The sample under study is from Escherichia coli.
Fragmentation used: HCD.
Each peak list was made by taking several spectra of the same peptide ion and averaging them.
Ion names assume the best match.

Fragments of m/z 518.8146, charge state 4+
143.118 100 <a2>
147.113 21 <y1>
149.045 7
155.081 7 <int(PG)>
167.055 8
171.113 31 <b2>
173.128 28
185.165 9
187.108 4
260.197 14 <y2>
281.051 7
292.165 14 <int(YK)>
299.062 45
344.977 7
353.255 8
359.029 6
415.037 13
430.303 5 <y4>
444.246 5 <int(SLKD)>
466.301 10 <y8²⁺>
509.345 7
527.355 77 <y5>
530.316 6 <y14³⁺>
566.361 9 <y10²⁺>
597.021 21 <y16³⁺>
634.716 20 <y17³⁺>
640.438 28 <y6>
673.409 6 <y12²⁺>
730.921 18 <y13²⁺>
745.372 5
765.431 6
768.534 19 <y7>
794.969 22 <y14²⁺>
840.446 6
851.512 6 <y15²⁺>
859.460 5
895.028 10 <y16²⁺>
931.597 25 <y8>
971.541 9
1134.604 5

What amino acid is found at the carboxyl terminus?
Lysine, i.e. K.

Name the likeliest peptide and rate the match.
AVISLKDVDSIYKIPGLLK
How sure: firm

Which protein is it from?
CTP synthase (pyrG, P0A7E5), residues 234 to 252.